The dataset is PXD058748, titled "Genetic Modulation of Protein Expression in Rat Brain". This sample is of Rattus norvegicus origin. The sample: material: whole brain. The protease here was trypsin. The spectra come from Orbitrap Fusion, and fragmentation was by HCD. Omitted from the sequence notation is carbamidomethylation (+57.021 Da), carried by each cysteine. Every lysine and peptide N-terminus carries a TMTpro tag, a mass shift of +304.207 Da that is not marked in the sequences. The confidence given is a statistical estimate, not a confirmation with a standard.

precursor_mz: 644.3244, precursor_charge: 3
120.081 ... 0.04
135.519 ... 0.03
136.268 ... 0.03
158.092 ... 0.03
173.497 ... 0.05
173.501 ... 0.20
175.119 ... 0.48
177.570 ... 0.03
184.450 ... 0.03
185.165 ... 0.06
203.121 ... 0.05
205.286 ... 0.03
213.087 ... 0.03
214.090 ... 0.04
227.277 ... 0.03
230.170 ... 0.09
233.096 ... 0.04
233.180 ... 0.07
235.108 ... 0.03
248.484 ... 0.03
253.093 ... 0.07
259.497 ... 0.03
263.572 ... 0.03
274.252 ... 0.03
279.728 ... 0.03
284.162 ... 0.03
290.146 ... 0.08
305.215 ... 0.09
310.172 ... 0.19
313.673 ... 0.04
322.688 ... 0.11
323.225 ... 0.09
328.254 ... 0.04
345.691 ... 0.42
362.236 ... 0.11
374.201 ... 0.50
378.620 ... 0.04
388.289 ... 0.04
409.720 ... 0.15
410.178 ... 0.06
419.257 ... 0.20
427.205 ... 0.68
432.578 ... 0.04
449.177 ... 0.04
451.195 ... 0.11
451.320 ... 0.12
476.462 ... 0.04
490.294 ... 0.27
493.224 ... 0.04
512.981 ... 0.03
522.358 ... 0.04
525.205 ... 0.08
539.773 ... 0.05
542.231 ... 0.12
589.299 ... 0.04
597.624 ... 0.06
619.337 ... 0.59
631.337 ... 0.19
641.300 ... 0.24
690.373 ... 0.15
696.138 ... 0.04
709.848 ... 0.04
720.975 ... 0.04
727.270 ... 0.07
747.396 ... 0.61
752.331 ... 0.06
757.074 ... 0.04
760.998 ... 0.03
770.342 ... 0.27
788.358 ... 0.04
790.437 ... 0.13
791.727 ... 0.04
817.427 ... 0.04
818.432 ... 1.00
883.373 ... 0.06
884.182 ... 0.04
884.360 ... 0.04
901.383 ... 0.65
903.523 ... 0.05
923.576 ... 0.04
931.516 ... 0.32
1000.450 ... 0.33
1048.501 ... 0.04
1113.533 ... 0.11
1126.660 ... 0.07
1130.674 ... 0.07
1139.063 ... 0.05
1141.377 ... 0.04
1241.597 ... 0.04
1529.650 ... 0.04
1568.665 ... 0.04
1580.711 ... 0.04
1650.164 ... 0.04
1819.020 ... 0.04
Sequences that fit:
1) GQEAGALVMEVDHDR: 99%
Mods: only the fixed ones
Molecular formula: C74[13C]7H132N22[15N]2O28S
Bond coverage: 14 of 14
Protein match: Ankyrin repeat domain 13 family, member D (Predicted) (Ankrd13d, A6HYX0)
Position in protein: 179-193
Organism: Rattus norvegicus
Peak assignments: y1-NH3+ = 158.092; y1+ = 175.119; internal DH = 253.093; y2+ = 290.146; intact tag = 305.215; b1+ = 362.236; y3-NH3+ = 410.178; y3+ = 427.205; y7++ = 451.195; b2+ = 490.294; y4-NH3+ = 525.205; y4+ = 542.231; b3+ = 619.337; y5+ = 641.300; b4+ = 690.373; b5+ = 747.396; y6-H2O+ = 752.331; y6+ = 770.342; a6+ = 790.437; b6+ = 818.432; y7-H2O+ = 883.373; y7-NH3+ = 884.360; y7+ = 901.383; a7+ = 903.523; b7+ = 931.516; y8+ = 1000.450; y9+ = 1113.533; y11+ = 1241.597